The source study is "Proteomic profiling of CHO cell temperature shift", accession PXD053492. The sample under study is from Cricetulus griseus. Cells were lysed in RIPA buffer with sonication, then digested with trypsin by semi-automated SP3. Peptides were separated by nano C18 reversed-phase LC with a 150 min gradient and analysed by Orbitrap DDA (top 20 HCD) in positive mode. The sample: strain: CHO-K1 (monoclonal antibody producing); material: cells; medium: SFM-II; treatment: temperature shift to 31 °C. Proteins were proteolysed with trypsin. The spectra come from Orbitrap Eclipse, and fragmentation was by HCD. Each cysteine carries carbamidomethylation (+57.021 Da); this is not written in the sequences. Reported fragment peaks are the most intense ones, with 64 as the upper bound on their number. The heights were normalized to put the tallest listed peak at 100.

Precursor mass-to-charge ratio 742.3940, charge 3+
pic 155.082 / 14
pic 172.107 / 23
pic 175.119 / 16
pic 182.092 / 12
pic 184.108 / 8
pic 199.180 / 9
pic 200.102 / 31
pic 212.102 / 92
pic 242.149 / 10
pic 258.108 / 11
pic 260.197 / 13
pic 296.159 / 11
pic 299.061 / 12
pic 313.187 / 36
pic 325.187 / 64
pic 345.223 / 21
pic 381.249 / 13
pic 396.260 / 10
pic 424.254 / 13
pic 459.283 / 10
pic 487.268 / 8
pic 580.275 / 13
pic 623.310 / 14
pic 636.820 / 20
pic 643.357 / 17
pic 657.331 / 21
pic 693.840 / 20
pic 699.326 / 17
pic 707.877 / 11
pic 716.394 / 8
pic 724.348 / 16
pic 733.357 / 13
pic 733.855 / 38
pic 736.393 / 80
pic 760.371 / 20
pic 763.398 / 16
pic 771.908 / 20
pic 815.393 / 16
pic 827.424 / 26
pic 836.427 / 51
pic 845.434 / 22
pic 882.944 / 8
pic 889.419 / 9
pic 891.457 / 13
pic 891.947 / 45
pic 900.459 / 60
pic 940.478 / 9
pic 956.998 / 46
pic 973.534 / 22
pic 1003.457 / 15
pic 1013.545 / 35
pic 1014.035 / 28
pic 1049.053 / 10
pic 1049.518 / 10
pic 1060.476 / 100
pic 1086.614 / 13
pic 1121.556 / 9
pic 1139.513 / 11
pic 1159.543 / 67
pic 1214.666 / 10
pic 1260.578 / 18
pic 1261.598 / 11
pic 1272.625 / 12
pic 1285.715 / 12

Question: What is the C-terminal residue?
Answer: The residue is lysine (K).

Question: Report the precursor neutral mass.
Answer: M = (m/z − 1.00728) × 3 = 2224.160 Da.

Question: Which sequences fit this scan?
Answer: QALIQEQEAQIKEQEAQIK (99%)

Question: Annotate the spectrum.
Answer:
736.393,p-H2O+++
900.459,y15++
836.427,y14++
956.998,y16++
891.947,y15-NH3++
313.187,b3+
1013.545,y17++
200.102,b2+
827.424,y7-H2O+
172.107,a2+
845.434,y7+
973.534,y8+
771.908,y13++
643.357,y11++
763.398,y13-NH3++
260.197,y2+
1086.614,y9+
891.457,y15-H2O++
182.092,b2-H2O+
1285.715,y11+
296.159,b3-NH3+
707.877,y12++
258.108,internal QE
1049.053,y18++
242.149,internal IQ
1214.666,y10+
1121.556,b10-H2O+
940.478,b8+
487.268,y8++
716.394,y6+

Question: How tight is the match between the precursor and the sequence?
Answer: The computed m/z is 742.3973; the error is therefore -4.4 ppm.

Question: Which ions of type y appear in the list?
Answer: y2, y6, y7, y8, y9, y10, y11, y12, y13, y14, y15, y16, y17 and y18.